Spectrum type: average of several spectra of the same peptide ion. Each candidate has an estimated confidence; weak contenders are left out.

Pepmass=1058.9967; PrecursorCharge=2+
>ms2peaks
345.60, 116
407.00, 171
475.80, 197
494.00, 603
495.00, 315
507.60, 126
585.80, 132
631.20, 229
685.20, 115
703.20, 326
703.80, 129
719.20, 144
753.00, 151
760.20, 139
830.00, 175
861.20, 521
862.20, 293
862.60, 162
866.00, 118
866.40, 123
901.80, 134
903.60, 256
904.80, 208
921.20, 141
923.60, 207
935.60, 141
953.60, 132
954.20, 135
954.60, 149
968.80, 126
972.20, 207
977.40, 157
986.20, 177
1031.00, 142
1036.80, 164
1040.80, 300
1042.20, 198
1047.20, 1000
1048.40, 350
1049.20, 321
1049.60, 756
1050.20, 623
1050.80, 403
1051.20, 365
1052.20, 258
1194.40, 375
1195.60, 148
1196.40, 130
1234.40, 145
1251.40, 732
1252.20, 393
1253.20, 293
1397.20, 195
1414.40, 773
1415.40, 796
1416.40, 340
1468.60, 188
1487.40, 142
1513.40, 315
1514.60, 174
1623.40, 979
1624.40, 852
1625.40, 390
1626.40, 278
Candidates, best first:
- LPTEYVYGFGETEHPSYK, probability 0.99
Modified residues: none; Cleavages seen: 9 of 17; Stretches of unproven order: L1-Y5, G10-E11, P15-K18
Marked peaks: y4 at 494.00, y5 at 631.20, y6 at 760.20, y7 at 861.20, y9 at 1047.20, y10 at 1194.40, y11 at 1251.40, y12 at 1414.40, y13 at 1513.40, b6 at 703.20, b7 at 866.40, b14 at 1623.40, y8-H2O at 972.20, y11-NH3 at 1234.40, b6-H2O at 685.20, b13-H2O at 1468.60, p-H2O++ at 1049.60, y7 M+1 at 862.20, y10 M+1 at 1195.60, y12 M+1 at 1415.40, y13 M+1 at 1514.60, b14 M+1 at 1624.40

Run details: Material from Danio rerio was analysed. Frag. method: CID. Fragments were measured at unit resolution, so match them within 0.5 m/z.